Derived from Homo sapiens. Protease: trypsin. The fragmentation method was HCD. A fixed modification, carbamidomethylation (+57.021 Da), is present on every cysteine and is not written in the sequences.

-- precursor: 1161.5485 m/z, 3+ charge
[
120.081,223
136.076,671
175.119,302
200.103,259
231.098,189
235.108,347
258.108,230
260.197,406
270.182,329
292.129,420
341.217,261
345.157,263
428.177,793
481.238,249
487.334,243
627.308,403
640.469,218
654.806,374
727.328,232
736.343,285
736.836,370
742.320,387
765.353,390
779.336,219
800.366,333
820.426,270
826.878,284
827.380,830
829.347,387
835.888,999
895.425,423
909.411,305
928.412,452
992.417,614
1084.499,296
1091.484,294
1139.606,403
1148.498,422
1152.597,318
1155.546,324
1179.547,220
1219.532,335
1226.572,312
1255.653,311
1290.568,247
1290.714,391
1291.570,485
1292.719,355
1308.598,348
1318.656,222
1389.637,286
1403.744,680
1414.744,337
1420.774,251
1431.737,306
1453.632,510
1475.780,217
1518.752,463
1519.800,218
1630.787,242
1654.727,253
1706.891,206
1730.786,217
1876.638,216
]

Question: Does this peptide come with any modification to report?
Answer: Yes, report oxidation on M27.

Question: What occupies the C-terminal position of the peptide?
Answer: Lysine, written K.

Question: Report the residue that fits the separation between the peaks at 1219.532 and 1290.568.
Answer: The peaks are 71.036 apart, matching alanine (A) with residue mass 71.037.

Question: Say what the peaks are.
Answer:
481.238 y4
742.320 y6
829.347 y7
992.417 y8
1091.484 y9
1148.498 y10
1219.532 y11
1290.568 y12
1453.632 y13
727.328 y13 2+
820.426 b8
1179.547 b11
1308.598 b12
654.806 b12 2+
736.343 b13 2+
800.366 b14 2+
835.888 b15 2+
909.411 b16 2+
765.353 y7-CH4SO
928.412 y8-CH4SO
1084.499 y10-CH4SO
1226.572 y12-CH4SO
1389.637 y13-CH4SO
1291.570 b12-NH3
826.878 b15-H2O 2+
827.380 b15-NH3 2+
1318.656 b24-H2O 2+
1155.546 prec-H2O 3+
200.103 int. QA
231.098 int. TE
235.108 int. YA
258.108 int. AEG
292.129 int. YQ
120.081 Imm-F
136.076 Imm-Y

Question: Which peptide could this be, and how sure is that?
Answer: QHALAEGLTEEEYQAFLVYAAGVYSNM[+15.9949]GNYK
Chance of being right: 99%

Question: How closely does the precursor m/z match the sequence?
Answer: Theoretical m/z 1161.5452; mass error +2.9 ppm.

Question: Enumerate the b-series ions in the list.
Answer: b8, b11, b12, b13, b14, b15 and b16.

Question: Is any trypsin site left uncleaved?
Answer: There are none.

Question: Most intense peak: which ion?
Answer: Ion: b15 2+. m/z: 835.888. Corresponds to the first 15 residues (QHALAEGLTEEEYQA), charge 2+.